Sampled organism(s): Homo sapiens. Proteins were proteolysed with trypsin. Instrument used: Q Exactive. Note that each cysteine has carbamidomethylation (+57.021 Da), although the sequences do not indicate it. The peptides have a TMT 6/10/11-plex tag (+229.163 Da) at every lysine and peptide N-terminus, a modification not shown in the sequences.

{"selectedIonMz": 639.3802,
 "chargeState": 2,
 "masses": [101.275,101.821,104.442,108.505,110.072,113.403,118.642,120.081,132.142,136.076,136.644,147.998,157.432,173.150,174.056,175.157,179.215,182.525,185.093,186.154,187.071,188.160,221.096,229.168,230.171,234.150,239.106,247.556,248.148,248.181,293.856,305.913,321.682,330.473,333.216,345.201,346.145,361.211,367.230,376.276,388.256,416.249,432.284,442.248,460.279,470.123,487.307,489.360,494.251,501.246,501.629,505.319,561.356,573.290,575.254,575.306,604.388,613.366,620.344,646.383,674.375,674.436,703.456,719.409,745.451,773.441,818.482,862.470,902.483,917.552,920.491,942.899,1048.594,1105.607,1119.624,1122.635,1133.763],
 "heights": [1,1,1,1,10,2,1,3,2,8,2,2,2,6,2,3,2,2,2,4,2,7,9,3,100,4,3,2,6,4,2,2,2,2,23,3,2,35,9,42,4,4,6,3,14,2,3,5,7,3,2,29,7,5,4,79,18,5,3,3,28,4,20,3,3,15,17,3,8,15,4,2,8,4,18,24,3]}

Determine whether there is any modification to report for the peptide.
None to report.

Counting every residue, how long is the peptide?
7 residues in total.

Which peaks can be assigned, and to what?
230.171 -> intact tag; 575.306 -> b3; 376.276 -> y1; 361.211 -> b1; 505.319 -> y2; 674.375 -> b4; 333.216 -> a1; 703.456 -> y4; 604.388 -> y3; 818.482 -> y5; 773.441 -> b5; 917.552 -> y6; 460.279 -> b2; 902.483 -> b6; 432.284 -> a2; 646.383 -> a4; 487.307 -> y2-H2O; 745.451 -> a5

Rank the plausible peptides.
#1 MVDVVEK - 99%